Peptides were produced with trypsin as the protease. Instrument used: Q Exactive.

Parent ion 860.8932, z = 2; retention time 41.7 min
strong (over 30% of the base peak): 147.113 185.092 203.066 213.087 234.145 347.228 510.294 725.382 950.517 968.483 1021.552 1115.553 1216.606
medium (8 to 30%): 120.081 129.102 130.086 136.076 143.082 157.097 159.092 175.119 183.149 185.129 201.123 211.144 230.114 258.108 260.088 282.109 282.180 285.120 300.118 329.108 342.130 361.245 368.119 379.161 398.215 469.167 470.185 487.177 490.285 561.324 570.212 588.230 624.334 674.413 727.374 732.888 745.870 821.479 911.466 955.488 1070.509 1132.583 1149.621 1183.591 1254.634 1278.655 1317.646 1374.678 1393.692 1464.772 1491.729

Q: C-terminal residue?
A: Lysine, symbol K.

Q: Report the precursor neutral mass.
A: It is 1719.772 Da, since (m/z − 1.00728) × 2 gives that value.

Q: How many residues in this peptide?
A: Its length is 16 residues.

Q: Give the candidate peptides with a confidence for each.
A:
1) SDGSGTTFGWTNYLSK | secure, 99%

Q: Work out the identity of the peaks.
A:
imm. F 120.081
y1-H2O 129.102
y1-NH3 130.086
imm. Y 136.076
y1 147.113
imm. W 159.092
int. LS 201.123
b2 203.066
y2 234.145
b3 260.088
b4-H2O 329.108
y3 347.228
int. TNY 379.161
b6-H2O 487.177
y4 510.294
b7-H2O 588.230
y5 624.334
y6 725.382
y7 911.466
y8 968.483
y9 1115.553
y10 1216.606
y11 1317.646
y12 1374.678